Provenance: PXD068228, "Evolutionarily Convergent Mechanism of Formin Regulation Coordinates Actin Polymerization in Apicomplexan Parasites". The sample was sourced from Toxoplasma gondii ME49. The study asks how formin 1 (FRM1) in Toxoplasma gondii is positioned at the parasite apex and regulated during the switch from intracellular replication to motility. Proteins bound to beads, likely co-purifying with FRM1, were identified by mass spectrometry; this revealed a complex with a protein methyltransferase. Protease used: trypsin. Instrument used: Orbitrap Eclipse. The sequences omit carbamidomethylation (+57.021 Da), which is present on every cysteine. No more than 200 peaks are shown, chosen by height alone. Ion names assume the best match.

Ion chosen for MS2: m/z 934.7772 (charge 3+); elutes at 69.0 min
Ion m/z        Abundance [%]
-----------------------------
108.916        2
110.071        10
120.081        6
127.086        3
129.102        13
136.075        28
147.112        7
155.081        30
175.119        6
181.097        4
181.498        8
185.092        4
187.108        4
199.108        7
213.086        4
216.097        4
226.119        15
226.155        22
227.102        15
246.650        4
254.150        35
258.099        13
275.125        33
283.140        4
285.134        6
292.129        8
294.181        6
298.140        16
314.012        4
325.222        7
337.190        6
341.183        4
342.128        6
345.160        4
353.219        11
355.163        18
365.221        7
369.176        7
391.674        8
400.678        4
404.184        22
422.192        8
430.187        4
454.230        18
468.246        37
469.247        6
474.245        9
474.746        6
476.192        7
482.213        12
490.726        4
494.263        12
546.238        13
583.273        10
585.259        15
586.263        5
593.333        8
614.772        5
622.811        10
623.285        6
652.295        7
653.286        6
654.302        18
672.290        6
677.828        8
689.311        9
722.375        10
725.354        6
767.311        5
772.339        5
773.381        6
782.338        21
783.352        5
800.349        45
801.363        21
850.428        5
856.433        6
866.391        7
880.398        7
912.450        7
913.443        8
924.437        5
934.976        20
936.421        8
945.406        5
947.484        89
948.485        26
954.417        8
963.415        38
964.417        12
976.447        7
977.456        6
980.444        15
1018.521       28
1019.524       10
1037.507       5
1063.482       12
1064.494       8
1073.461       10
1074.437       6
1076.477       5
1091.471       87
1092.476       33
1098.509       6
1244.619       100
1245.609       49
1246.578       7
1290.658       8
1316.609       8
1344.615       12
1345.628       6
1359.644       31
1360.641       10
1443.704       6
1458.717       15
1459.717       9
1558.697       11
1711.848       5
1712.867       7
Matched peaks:
147.112,y1
294.181,y2
365.221,y3
494.263,y4
593.333,y5
722.375,y6
850.428,y7
947.484,y8
474.245,y8 2+
1018.521,y9
1244.619,y11
622.811,y11 2+
1359.644,y12
1458.717,y13
1711.848,y16
856.433,y16 2+
275.125,b2
422.192,b3
585.259,b4
672.290,b5
800.349,b6
400.678,b6 2+
963.415,b7
482.213,b7 2+
1091.471,b8
546.238,b8 2+
623.285,b10 2+
1344.615,b11
1558.697,b13
129.102,y1-H2O
404.184,b3-H2O
782.338,b6-H2O
391.674,b6-H2O 2+
945.406,b7-H2O
1073.461,b8-H2O
1074.437,b8-NH3
614.772,b10-NH3 2+
1246.578,b22-NH3 2+
1063.482,a8
127.086,internal PG-CO
155.081,internal PG
185.092,internal DP-CO
199.108,internal PE-CO
213.086,internal DP
216.097,internal SQ
226.119,internal QP
227.102,internal PE
254.150,internal PGV
283.140,internal QPG
285.134,internal HF
292.129,internal QY
298.140,internal PEA
342.128,internal DPE
353.219,internal PGVV
355.163,internal PQE
454.230,internal PQEV
468.246,internal PGVVD
583.273,internal PQEVE
652.295,internal PEAPQE
110.071,imm(H)
120.081,imm(F)
136.075,imm(Y)
469.247,internal PGVVD isotope
474.746,y8 2+ isotope
586.263,b4 isotope
948.485,y8 isotope
964.417,b7 isotope
1019.524,y9 isotope
1064.494,a8 isotope
1092.476,b8 isotope
1345.628,b11 isotope
1360.641,y12 isotope
1459.717,y13 isotope
Match: HHFYSQYQPGVVDPEAPQEVEAFK, probability 99%
PTMs: none | Chemical formula: C129H180N32O39 | Calculated monoisotopic mass: 2801.3085 Da | Precursor mass error: +0.4 ppm | Bonds covered: 20 of 23 | Species: Toxoplasma gondii | Measured neutral mass: 2801.310 Da | Residues whose order the peaks leave open: P9-G10, P14-E15